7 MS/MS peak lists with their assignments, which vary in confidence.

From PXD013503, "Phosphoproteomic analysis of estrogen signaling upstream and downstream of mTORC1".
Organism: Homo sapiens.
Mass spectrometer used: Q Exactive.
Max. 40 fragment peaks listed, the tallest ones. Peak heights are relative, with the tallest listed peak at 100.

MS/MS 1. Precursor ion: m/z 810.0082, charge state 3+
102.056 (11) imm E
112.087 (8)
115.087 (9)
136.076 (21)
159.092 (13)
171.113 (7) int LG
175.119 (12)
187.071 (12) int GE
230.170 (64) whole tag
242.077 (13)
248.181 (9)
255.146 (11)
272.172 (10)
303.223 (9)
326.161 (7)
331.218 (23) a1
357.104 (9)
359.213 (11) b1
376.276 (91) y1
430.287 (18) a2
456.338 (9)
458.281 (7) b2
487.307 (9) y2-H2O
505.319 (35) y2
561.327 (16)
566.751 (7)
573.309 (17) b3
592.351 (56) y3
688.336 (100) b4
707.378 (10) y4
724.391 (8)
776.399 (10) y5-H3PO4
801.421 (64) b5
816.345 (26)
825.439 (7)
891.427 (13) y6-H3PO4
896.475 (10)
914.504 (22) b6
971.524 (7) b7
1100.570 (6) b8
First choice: (+229.16)-EVDDILGEGS(+79.97)DDS(+79.97)DSEK(+229.16) - near certain
PTMs: a TMT 6/10/11-plex tag on the N-terminus, phosphorylation on S10, phosphorylation on S13 and a TMT 6/10/11-plex tag on K17

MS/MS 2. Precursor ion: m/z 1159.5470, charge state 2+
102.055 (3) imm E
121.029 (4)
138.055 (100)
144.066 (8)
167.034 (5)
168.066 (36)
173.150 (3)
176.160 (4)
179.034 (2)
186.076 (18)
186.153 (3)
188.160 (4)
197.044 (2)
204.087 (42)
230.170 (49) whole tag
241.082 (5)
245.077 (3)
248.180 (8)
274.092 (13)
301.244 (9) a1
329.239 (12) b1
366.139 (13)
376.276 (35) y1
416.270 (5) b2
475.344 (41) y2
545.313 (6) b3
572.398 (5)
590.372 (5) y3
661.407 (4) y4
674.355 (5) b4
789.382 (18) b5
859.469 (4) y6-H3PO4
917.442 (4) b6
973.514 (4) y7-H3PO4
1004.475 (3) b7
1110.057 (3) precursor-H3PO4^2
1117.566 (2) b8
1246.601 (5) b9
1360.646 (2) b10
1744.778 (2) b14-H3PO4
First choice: (+229.16)-VSEEDQSLENS(+79.97)EADVK(+229.16) as its M+1 isotope - near certain
PTMs: a TMT 6/10/11-plex tag on the N-terminus, phosphorylation on S11 and a TMT 6/10/11-plex tag on K16

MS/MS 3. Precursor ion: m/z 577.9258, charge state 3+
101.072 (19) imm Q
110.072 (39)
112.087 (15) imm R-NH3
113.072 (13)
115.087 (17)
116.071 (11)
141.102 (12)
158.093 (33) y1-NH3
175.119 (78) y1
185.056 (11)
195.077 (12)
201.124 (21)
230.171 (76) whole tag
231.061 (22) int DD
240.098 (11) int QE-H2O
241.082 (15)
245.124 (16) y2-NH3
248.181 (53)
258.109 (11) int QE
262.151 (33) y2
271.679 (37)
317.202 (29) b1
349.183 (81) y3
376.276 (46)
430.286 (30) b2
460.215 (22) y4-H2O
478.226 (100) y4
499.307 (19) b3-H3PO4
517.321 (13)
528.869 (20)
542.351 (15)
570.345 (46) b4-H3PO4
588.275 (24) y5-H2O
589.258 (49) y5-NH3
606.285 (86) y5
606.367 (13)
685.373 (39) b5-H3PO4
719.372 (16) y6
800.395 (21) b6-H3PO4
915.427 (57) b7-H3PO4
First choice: (+229.16)-SIS(+79.97)ADDDLQESSR - near certain
PTMs: a TMT 6/10/11-plex tag on the N-terminus and phosphorylation on S3

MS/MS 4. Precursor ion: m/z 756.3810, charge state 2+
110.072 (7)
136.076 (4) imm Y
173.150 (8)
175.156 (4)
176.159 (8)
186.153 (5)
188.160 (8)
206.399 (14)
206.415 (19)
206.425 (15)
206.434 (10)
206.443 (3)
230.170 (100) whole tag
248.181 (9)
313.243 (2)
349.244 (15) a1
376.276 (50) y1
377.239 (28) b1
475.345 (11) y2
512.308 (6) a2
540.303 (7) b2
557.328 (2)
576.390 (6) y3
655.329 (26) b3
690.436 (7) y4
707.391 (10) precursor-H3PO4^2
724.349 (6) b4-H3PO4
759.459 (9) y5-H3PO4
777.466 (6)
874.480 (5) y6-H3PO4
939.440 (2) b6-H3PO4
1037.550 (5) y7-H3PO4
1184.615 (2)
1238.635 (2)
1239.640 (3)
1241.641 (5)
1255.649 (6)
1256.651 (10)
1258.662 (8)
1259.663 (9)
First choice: (+229.16)-FYDS(+79.97)NTVK(+229.16) - near certain
PTMs: a TMT 6/10/11-plex tag on the N-terminus, phosphorylation on S4 and a TMT 6/10/11-plex tag on K8

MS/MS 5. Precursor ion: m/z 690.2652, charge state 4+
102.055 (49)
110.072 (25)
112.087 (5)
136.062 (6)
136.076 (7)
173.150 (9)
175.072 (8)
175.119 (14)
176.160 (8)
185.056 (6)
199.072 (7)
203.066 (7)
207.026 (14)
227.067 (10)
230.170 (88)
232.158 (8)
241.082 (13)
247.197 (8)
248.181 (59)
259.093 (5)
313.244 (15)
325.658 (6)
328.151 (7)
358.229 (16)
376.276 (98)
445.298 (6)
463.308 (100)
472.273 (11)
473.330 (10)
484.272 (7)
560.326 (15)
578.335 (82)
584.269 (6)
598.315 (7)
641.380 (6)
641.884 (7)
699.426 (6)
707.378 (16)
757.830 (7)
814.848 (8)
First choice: not identified

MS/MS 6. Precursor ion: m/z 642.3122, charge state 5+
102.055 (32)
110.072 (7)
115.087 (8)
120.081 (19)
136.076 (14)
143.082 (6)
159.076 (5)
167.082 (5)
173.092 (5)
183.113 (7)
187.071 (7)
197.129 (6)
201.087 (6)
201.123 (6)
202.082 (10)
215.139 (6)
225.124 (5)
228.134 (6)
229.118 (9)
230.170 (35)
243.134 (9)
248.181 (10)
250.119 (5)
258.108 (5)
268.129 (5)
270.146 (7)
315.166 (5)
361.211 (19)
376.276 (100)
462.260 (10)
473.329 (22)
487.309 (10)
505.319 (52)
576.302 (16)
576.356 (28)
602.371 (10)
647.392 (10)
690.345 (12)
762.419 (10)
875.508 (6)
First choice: unknown

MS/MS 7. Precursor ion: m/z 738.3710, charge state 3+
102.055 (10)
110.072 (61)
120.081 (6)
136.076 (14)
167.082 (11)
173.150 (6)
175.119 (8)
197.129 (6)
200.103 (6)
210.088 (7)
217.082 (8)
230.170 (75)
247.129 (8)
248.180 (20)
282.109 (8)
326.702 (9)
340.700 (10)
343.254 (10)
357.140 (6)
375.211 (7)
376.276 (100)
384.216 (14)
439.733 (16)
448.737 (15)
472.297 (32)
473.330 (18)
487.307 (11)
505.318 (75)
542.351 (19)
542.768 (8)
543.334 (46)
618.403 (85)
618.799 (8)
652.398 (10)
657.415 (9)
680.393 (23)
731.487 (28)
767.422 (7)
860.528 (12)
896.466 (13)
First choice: unassigned